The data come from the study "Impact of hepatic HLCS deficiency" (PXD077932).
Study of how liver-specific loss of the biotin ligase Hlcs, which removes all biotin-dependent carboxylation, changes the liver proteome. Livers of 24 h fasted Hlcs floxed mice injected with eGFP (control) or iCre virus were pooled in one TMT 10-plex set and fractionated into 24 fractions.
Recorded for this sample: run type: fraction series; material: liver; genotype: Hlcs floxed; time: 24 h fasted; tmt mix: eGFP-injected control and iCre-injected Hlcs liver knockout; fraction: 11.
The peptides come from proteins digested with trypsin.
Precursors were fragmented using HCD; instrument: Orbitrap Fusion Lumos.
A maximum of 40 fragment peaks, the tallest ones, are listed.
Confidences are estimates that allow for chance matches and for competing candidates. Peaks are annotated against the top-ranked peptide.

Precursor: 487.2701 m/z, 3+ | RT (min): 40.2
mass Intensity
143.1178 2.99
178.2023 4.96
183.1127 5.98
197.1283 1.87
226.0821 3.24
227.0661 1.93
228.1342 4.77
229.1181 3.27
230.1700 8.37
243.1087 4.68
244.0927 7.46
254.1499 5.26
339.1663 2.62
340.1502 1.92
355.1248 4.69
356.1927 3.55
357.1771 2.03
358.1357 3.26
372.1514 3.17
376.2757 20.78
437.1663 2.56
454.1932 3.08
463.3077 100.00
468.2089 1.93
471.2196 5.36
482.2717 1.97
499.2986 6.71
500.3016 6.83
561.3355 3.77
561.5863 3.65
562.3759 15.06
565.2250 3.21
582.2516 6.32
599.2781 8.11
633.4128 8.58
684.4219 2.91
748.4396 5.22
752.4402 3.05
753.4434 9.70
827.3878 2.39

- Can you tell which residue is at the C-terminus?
  K, that is, lysine.

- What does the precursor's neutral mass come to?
  First m/z − 1.00728, then × 3: 1458.788 Da.

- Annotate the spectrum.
  376.2757 [y1]; 463.3077 [y2]; 562.3759 [y3]; 633.4128 [y4]; 748.4396 [y5]; 228.1342 [b2]; 356.1927 [b3]; 471.2196 [b4]; 599.2781 [b5]; 827.3878 [b7]; 339.1663 [b3-NH3]; 454.1932 [b4-NH3]; 582.2516 [b5-NH3]; 229.1181 [LD internal]; 243.1087 [NQ internal]; 244.0927 [QD internal]; 357.1771 [DQL internal]; 358.1357 [NQD internal]; 372.1514 [QDQ internal]; 230.1700 [tag ion]

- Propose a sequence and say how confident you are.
  * LNQDQLDAVSK(tmt), 99%

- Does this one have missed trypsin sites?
  Zero.